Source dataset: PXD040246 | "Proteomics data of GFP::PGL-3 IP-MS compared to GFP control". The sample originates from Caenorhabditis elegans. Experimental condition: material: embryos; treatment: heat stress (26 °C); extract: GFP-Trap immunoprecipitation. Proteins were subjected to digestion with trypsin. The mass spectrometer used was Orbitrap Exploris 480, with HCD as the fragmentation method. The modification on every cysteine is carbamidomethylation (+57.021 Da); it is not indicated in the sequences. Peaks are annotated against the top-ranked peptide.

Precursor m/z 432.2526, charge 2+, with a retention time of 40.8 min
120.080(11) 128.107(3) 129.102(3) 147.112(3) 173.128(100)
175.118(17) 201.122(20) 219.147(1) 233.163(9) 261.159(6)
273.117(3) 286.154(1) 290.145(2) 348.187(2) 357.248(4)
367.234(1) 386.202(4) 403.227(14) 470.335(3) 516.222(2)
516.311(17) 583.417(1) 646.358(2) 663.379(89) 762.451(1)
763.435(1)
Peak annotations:
mz,ion
120.080,imm. F
173.128,a2
175.118,y1
201.122,b2
233.163,internal FL-CO
261.159,internal FL
273.117,y2-NH3
290.145,y2
348.187,b3
386.202,y3-NH3
403.227,y3
516.311,y4
646.358,y5-NH3
663.379,y5
762.451,y6
Hits:
1) TVFLLDR 0.90
2) TVFILDR 0.10
The sequence fits with Ile and with Leu.
PTMs: none
Calculated mass: 862.4913 Da
Error: -0.7 ppm
Cleavages seen: 6 of 6
Observed mass: 862.491 Da